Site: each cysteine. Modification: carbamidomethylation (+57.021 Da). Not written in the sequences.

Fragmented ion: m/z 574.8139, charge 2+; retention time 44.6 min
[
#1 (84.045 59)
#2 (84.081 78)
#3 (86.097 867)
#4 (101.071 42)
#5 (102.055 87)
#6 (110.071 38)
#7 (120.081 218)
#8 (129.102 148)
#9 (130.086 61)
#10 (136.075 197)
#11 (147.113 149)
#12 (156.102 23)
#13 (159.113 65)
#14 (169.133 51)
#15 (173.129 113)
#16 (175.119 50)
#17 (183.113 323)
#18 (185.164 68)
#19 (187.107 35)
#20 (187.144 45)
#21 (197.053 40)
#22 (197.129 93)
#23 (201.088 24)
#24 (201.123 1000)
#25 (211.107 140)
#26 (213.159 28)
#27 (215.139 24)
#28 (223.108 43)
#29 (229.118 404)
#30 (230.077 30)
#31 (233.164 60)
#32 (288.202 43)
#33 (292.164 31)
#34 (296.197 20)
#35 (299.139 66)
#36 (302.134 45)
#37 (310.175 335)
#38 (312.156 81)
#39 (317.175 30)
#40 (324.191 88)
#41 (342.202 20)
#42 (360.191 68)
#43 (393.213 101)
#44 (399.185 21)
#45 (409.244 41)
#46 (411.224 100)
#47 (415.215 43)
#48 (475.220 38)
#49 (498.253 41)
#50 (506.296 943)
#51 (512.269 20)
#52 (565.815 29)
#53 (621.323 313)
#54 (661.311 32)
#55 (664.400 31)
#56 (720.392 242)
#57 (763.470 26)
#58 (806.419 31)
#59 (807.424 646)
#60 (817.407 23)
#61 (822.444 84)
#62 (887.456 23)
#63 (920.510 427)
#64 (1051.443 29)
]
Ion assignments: 84.045 E-H2O immonium; 84.081 K-NH3 immonium; 86.097 L/I immonium; 102.055 a1; 129.102 y1-H2O; 130.086 y1-NH3; 136.075 Y immonium; 147.113 y1; 159.113 internal-SV-CO; 169.133 internal-PV-CO; 185.164 internal-VL-CO; 187.107 internal-SV; 197.129 internal-PV; 201.123 a2; 211.107 b2-H2O; 213.159 internal-VL; 229.118 b2; 292.164 y2-H2O; 302.134 internal-SVD; 310.175 y2; 312.156 internal-VDP; 324.191 b3-H2O; 342.202 b3; 360.191 internal-PVY; 399.185 internal-SVDP; 409.244 y3; 411.224 b4-H2O; 415.215 internal-LSVD; 475.220 internal-DPVY; 506.296 y4; 621.323 y5; 720.392 y6; 807.424 y7; 920.510 y8
Candidates, best first:
1. EVLSVDPVYK: 0.99
Mods: none | Elemental formula: C53H85N11O17 | Calculated monoisotopic mass: 1147.6125 Da | Mass error: +0.7 ppm | Matched intensity: 80% | Bond coverage: 8 of 9 | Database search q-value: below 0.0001 | Protein match: Fatty acid synthase subunit alpha (SMACR_00841, A0A8S8ZM27) | Location: 32-41 | Organism: Sordaria macrospora | Neutral mass: 1147.613 Da

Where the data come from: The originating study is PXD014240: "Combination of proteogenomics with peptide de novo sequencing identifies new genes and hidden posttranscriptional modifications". The sample analysed here came from Sordaria macrospora. Sample conditions: strain: R19027 (wild type); genotype: wild type; genome: PRJNA391581; material: mycelium; time: 7 days; medium: BMM liquid medium; method: trypsin digestion, pH 8. The digesting enzyme was trypsin.